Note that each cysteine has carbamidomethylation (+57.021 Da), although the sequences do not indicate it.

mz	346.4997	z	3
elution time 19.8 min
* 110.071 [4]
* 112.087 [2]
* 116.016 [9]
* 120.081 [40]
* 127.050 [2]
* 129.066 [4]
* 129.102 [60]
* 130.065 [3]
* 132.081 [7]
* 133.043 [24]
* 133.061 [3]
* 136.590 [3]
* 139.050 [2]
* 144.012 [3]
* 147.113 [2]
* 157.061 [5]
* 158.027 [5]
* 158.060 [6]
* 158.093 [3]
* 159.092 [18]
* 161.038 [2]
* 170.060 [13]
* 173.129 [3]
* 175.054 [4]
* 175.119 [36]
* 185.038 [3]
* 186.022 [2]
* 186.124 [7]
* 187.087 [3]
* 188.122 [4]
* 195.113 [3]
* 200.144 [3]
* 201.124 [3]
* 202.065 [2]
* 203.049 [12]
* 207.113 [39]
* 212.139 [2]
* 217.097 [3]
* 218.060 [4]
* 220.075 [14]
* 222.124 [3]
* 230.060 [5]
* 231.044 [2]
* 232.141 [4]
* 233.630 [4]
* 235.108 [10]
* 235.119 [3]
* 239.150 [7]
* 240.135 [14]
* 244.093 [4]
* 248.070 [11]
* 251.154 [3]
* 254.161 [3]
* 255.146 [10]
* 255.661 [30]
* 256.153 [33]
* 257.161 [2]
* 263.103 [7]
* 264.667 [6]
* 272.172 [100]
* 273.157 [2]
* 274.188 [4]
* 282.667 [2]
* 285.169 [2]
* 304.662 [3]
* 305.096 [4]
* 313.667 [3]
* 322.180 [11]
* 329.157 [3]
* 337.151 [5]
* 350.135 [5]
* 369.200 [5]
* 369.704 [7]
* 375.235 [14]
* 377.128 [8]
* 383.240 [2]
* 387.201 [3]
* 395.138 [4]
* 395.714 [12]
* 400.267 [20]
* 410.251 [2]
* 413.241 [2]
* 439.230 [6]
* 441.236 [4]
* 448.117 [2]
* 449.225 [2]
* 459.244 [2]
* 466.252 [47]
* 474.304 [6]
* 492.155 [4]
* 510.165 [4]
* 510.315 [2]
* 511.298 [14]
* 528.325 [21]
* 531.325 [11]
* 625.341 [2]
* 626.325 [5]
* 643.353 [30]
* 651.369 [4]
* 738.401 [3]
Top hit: CSFN(+0.98)QKPR - near certain
Calculated monoisotopic mass: 1036.4760 Da
Mass error: +1.2 ppm
Protein: FXYD domain-containing ion transport regulator 6 (FXYD6, Q9H0Q3)
Residues: 63-70
Measured neutral mass: 1036.477 Da
Order not fixed by the main ion series: none
Annotation: {"y2": 272.172, "imm F": 120.081, "SF-CO internal": 207.113, "y1": 175.119, "y4-NH3++": 256.153, "y5": 643.353, "a1": 133.043, "y4": 528.325, "y3": 400.267, "a2": 220.075, "y4-NH3": 511.298, "y6++": 395.714, "y5++": 322.180, "b2": 248.070, "SF internal": 235.108, "y2-NH3": 255.146, "b3-H2O": 377.128, "FN(+0.98) internal": 263.103, "y7++": 439.230, "y4++": 264.667, "b2-H2O": 230.060, "SFN(+0.98) internal": 350.135, "y5-NH3": 626.325, "b4": 510.165, "b4-H2O": 492.155, "b3": 395.138, "N(+0.98)Q internal": 244.093, "y1-NH3": 158.093, "y6-NH3++": 387.201, "SF-H2O internal": 217.097, "y2-H2O": 254.161, "y5-NH3++": 313.667, "y2++": 136.590, "y4-H2O": 510.315, "imm R-NH3": 112.087, "y3-NH3": 383.240, "QK internal": 257.161}

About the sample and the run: Sample from Homo sapiens. The sample: clinical group: histologically normal; time: adult; material: frontal cortex; extract: basic reversed-phase peptide fractionation; method: basic reversed-phase fractionation, LTQ Orbitrap Elite; fraction: 14. Digestion was done with trypsin. These are HCD spectra.